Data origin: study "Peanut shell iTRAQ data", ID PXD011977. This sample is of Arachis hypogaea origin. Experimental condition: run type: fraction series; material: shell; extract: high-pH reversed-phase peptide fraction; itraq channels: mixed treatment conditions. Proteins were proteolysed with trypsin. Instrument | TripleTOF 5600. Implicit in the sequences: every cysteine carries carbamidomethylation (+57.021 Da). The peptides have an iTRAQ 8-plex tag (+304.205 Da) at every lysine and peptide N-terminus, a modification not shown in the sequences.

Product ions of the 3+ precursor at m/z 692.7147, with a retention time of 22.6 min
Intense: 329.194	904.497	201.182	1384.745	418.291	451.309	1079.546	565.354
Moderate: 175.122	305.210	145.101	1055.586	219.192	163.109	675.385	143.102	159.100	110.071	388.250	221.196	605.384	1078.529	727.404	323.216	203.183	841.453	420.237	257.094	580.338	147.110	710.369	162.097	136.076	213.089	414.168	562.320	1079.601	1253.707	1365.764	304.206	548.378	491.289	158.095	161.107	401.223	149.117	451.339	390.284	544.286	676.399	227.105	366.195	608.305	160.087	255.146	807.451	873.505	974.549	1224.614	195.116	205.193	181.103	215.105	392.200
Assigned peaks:
| m/z | ion |
|---|---|
| 305.210 | cleaved tag |
| 418.291 | b1+ |
| 451.309 | y1+ |
| 548.378 | y2+ |
| 565.354 | b2+ |
| 605.384 | y3+ |
| 675.385 | y4-NH3+ |
| 807.451 | y5+ |
| 873.505 | b5+ |
| 904.497 | y6+ |
| 974.549 | b6+ |
| 1384.745 | b10+ |
Leading candidate: IFPPNTPTPN(deam)SGPK
Conf.: fairly high, 95%
PTMs: deamidation on N10
Formula: C81[13C]14H150N22[15N]2O27
Share of listed intensity explained: 28%
Protein match: Patatin (Ahy_Scaffold1g107416, A0A444WVN5)
Organism: Arachis hypogaea